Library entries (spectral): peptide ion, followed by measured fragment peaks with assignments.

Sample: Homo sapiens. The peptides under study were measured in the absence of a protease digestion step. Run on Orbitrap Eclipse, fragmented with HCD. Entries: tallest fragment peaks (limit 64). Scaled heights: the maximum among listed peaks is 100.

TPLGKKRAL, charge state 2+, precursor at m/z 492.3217
110.0713 2
127.0865 4
129.1021 23
153.1023 1
155.0816 5
157.0971 2
157.1083 2
171.1128 24 a2
183.1492 11 int. PL-CO
185.0919 2
186.1234 3 int. GK
199.1077 18 b2
211.1442 5 int. PL
226.1551 2
254.1615 4
268.1655 2 int. PLG
278.1533 2
294.1815 9 b3-H2O
312.1920 9 b3
336.7297 13 y6^2
359.2402 5 y3
361.1844 2
369.2131 2 b4
378.9178 2
385.2567 9
391.2567 4 b7^2
393.2719 32 y7^2
398.8694 2
403.2251 2
412.7791 2
413.7669 5
426.7753 5 b8^2
433.2869 4 y8-NH3^2
435.7799 21
439.7835 2
441.7983 100 y8^2
442.2652 2
448.2356 3
456.2620 5
461.3049 3
462.2960 2
470.3093 51 y4-NH3
474.8085 3
482.7735 2
483.2711 5
483.3169 43 precursor-H2O^2
487.3358 17 y4
497.3101 4 b5
559.3675 2
615.4305 10 y5
654.3135 2
655.4262 3 y6-NH3
672.4517 80 y6
705.3788 2
727.3795 2
767.3992 2
768.5077 2 y7-NH3
785.5356 47 y7
795.5188 2
798.4137 3
805.4435 2
826.4549 2
854.4251 3
882.5878 5 y8
Est. probability: 99%